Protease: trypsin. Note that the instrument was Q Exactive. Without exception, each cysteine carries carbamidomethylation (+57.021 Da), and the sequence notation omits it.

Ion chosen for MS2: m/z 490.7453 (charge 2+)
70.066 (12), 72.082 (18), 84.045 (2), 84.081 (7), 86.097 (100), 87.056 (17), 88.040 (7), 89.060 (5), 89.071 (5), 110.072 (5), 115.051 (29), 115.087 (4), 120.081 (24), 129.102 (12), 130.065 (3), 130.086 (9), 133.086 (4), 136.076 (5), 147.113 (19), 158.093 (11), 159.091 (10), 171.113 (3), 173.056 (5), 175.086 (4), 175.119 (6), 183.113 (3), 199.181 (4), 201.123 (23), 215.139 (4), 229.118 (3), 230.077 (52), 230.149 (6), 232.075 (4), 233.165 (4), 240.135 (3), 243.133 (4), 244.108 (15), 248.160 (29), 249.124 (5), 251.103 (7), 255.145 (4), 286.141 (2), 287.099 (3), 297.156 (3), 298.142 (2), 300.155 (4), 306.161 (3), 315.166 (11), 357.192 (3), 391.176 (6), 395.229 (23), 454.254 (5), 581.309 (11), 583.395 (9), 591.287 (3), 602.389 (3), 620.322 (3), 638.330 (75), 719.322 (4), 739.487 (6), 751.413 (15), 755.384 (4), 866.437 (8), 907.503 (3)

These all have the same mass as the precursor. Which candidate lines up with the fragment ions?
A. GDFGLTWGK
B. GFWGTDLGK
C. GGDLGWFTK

C, i.e. GGDLGWFTK.

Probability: 99%
Fragment ions:
immonium K-17	84.081
immonium L/I	86.097
a2	87.056
immonium D	88.040
b2	115.051
immonium F	120.081
y1-18	129.102
y1-17	130.086
y1	147.113
immonium W	159.091
internal-LG	171.113
internal-GD	173.056
internal-DL-28	201.123
internal-DL	229.118
b3	230.077
y2-18	230.149
internal-GW	244.108
y2	248.160
internal-FT	249.124
internal-GDL	286.141
internal-LGW	357.192
internal-GWF	391.176
y3	395.229
y4	581.309
y5-18	620.322
y5	638.330
y6	751.413
y7	866.437